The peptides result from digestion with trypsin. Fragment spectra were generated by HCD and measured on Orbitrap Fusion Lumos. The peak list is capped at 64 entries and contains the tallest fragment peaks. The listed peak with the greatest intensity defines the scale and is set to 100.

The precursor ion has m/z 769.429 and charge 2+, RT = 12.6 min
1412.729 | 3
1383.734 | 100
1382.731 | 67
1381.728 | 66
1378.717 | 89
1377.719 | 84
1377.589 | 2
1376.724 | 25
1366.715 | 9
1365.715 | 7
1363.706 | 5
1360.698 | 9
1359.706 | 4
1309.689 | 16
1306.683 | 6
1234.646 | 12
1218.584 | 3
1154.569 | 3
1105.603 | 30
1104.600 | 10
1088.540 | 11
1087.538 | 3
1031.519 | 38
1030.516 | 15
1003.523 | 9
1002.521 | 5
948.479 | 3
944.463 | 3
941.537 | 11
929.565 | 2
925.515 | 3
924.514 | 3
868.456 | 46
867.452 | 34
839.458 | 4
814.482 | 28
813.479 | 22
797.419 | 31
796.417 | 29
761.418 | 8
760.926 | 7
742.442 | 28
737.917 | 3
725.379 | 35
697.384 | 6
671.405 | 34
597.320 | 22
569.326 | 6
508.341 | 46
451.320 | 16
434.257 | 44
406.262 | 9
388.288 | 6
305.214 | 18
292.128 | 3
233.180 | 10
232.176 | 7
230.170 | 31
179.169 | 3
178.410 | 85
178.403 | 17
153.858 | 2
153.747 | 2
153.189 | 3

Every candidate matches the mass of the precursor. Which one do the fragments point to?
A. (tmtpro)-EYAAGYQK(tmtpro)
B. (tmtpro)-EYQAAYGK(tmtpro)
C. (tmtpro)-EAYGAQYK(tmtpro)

B, (tmtpro)-EYQAAYGK(tmtpro).

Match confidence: 99%
Fragment ions: 508.341 (y2); 434.257 (b1); 725.379 (b3); 867.452 (b5); 671.405 (y3); 796.417 (b4); 742.442 (y4); 597.320 (b2); 813.479 (y5); 305.214 (whole tag); 451.320 (y1); 1030.516 (b6); 941.537 (y6); 1104.600 (y7); 406.262 (a1); 569.326 (a2); 697.384 (a3); 1002.521 (a6); 839.458 (a5); 292.128 (int AYG); 1087.538 (b7); 924.514 (y6-NH3)